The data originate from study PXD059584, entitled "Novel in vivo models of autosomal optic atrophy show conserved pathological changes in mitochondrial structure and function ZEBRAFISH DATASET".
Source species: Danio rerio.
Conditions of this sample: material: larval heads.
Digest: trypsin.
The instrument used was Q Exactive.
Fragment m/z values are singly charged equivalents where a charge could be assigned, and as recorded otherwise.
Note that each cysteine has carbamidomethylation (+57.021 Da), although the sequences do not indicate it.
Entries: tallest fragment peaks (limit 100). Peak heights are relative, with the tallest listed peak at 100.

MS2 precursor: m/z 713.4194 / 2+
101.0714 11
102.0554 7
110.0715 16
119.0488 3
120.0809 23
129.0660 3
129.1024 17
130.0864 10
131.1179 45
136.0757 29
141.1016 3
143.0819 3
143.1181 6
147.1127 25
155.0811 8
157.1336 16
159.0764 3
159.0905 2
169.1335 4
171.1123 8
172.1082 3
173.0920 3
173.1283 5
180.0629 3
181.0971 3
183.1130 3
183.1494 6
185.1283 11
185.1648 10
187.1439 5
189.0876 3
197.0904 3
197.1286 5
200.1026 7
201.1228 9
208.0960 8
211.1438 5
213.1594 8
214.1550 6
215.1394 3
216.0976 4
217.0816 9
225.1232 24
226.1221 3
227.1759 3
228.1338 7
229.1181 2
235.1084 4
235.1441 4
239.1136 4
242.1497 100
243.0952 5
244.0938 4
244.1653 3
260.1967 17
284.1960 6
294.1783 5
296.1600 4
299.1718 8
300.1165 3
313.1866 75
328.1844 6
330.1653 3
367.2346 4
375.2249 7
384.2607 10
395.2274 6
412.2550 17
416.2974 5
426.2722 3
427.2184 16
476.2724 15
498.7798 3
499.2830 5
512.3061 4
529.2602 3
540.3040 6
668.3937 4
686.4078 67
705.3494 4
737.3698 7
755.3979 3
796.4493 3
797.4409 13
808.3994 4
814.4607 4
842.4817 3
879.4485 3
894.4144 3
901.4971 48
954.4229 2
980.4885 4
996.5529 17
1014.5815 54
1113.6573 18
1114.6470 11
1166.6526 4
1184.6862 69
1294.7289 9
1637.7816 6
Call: LQAVLSQPLTDLK
P(correct): 99%
Elemental formula: C64H112N16O20
Bonds covered: 10 of 12
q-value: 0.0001
Protein: Dolichyl-diphosphooligosaccharide--protein glycosyltransferase subunit 2 isoform X1 (rpn2, A0AC58GPH3)
Neutral mass: 1424.824 Da
Annotated peaks:
- 147.1127: y1
- 260.1967: y2
- 375.2249: y3
- 476.2724: y4
- 686.4078: y6
- 814.4607: y7
- 901.4971: y8
- 1014.5815: y9
- 1113.6573: y10
- 1184.6862: y11
- 242.1497: b2
- 313.1866: b3
- 412.2550: b4
- 129.1024: y1-H2O
- 130.0864: y1-NH3
- 668.3937: y6-H2O
- 796.4493: y7-H2O
- 797.4409: y7-NH3
- 499.2830: y9-NH3 2+
- 1294.7289: y12-H2O
- 225.1232: b2-NH3
- 296.1600: b3-NH3
- 395.2274: b4-NH3
- 214.1550: a2
- 384.2607: a4
- 143.1181: int AV-CO
- 171.1123: int AV
- 172.1082: int QA-CO
- 173.1283: int LS-CO
- 183.1130: int LS-H2O
- 183.1494: int PL-CO
- 185.1648: int VL-CO
- 187.1439: int LT-CO
- 189.0876: int TD-CO
- 197.1286: int LT-H2O
- 200.1026: int QA
- 201.1228: int LS
- 211.1438: int PL
- 213.1594: int VL
- 215.1394: int LT
- 216.0976: int SQ
- 217.0816: int TD
- 229.1181: int DL
- 284.1960: int AVL
- 299.1718: int QAV
- 330.1653: int LTD
- 427.2184: int PLTD
- 540.3040: int PLTDL
- 101.0714: Q immonium